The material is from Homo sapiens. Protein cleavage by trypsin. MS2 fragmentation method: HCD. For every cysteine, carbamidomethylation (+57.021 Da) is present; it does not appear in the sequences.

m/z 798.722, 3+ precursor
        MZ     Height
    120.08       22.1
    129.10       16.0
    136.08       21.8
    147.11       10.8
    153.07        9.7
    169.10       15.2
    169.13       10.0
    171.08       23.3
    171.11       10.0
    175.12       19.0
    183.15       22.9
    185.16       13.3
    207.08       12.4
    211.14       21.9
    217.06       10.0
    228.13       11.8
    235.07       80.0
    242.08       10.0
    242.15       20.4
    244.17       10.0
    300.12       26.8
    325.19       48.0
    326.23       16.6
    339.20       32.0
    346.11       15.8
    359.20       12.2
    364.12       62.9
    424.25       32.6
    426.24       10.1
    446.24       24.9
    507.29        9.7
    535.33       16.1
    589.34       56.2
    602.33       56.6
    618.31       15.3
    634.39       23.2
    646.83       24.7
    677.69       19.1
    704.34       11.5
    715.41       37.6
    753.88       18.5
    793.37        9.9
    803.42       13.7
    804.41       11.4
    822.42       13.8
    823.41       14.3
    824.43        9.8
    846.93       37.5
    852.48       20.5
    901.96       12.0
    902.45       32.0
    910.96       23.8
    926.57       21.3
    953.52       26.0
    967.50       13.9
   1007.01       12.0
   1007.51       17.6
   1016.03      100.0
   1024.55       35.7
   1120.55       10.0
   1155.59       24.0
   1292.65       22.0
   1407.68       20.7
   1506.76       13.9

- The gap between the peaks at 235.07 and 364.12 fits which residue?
  For a gap of 129.05, the match is glutamate (E), with residue mass 129.04.

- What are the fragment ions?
  171.08 b2-CH4SO+, 171.11 internal LG, 175.12 y1+, 183.15 internal PL-CO, 207.08 a2+, 211.14 internal PL, 217.06 b2-H2O+, 235.07 b2+, 242.15 internal LQ, 300.12 b3-CH4SO+, 339.20 internal PLQ, 346.11 b3-H2O+, 359.20 y3+, 364.12 b3+, 426.24 internal PLQS, 446.24 y4+, 602.33 y6+, 646.83 y12++, 677.69 y19+++, 704.34 y13++, 715.41 y7+, 753.88 y14++, 803.42 y15++, 846.93 y16++, 901.96 y17-H2O++, 902.45 y17-NH3++, 910.96 y17++, 953.52 y9+, 967.50 y18++, 1007.01 y19-H2O++, 1007.51 y19-H2O++ iso1, 1016.03 y19++, 1024.55 y10+, 1155.59 y11+, 1292.65 y12+, 1407.68 y13+, 1506.76 y14+

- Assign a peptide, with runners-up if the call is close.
  M[+15.9949]SEPLQSVVDHMATHLGVSPSR, probability 99%